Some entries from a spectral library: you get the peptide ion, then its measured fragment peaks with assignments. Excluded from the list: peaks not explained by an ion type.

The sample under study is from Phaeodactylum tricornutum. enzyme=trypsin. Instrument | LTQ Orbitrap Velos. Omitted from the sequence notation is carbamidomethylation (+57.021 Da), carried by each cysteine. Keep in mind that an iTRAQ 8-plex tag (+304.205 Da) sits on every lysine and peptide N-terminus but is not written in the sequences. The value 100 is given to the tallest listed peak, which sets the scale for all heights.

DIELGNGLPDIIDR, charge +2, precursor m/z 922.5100
175.12	70	y1
420.24	100	b1
516.31	61	y4
533.32	28	b2
662.36	32	b3
711.37	15	y6-NH3
728.39	56	y6
913.49	28	p-H2O++
1069.56	28	y10
1116.61	51	b8
1182.63	28	y11
1311.69	30	y12
1328.69	42	b10
1424.77	53	y13
1669.89	27	b13
ID confidence: 0.99

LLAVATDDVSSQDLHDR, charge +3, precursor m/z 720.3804
110.07	12	imm. H
175.12	44	y1
305.21	37	tag ion
332.11	15	internal TDD
403.14	9	internal ATDD
418.29	37	b1
427.20	18	y3
531.38	45	b2
540.29	25	y4
602.41	95	b3
655.32	19	y5
701.49	53	b4
772.52	41	b5
783.38	13	y6
870.41	37	y7
957.44	100	y8
1056.50	19	y9
1103.62	39	b8
1171.53	18	y10
1286.57	21	y11
1387.61	15	y12
1458.66	12	y13
ID confidence: 0.99

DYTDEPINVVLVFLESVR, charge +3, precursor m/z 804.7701
102.06	5	imm. E
136.07	2	imm. Y
175.12	8	y1
183.15	11	internal PI-CO
185.16	5	internal VL-CO
186.12	7	internal NV-CO
211.14	6	internal PI
213.16	7	internal VL
214.12	5	internal NV
245.08	2	internal DE
274.19	3	y2
312.23	2	internal VVL
325.19	34	internal PIN
360.23	3	internal LVF
361.22	11	y3
420.24	10	b1
424.25	4	internal PINV
454.23	2	internal EPIN
490.26	12	y4
555.31	2	a2
583.30	6	b2
603.35	14	y5
684.35	8	b3
733.39	2	y6-NH3
750.41	39	y6
799.37	27	b4
849.48	40	y7
900.43	6	a5
910.40	3	b5-H2O
928.42	100	b5
962.57	50	y8
1061.64	40	y9
1110.56	2	a7
1120.53	2	b7-H2O
1138.55	19	b7
1160.71	7	y10
1224.60	2	a8
1252.60	25	b8
1274.74	15	y11
1351.67	7	b9
1450.74	3	b10
ID confidence: 0.99

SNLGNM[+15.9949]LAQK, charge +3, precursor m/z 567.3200
290.19	18	y2++
305.21	34	tag ion
451.32	100	y1
512.79	25	y6++
545.99	39	p-CH4SO+++
562.35	33	y2-NH3
579.38	73	y2
650.41	73	y3
790.43	29	b5
937.47	49	b6
ID confidence: 0.99